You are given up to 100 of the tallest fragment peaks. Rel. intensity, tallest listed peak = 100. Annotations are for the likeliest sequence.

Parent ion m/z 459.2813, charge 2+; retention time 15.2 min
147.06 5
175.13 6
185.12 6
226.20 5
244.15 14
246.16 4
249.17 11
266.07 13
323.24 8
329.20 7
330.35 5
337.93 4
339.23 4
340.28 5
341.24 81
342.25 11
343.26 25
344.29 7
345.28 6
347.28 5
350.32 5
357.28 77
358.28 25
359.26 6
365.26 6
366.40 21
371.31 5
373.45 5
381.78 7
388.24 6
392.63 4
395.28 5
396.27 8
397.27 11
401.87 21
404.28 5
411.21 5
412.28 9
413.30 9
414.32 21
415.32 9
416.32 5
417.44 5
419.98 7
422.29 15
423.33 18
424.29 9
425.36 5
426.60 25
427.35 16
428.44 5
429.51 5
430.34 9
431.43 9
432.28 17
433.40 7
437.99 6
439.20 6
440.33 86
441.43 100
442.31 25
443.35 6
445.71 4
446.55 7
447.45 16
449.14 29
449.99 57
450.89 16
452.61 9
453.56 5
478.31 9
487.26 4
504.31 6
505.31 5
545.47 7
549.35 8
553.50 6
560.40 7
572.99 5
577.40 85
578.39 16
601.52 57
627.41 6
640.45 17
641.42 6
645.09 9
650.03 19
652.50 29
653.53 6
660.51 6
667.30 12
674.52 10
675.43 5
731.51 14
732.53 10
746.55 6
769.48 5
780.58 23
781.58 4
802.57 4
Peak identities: 147.06 [y1 +K], 244.15 [y2 +P], 341.24 [y3 +P], 440.33 [y4 +V], 553.50 [y5 +L], 652.50 [y6 +V], 780.58 [y7 +Q], 266.07 [b2 +HQ], 365.26 [b3 +V], 478.31 [b4 +L], 577.40 [b5 +V], 674.52 [b6 +P], 226.20 [y2-H2O], 323.24 [y3-H2O], 423.33 [y4-NH3], 249.17 [b2-NH3], 347.28 [b3-H2O], 560.40 [b5-NH3], 549.35 [a5], 449.99 [prec-H2O++], 578.39 [b5 iso1], 653.53 [y6 iso1], 675.43 [b6 iso1], 781.58 [y7 iso1]
Sequences that fit:
1) HQVLVPPK [0.99]
Mass error: -1.5 ppm
Share of listed intensity explained: 36%
Order not shown by the fragments: none

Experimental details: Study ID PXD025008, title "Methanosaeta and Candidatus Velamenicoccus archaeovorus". Peptides were generated by digestion with trypsin. MS instrument: LTQ Orbitrap Velos | fragmentation: CID. Fragments were measured at unit resolution, so match them within 0.5 m/z.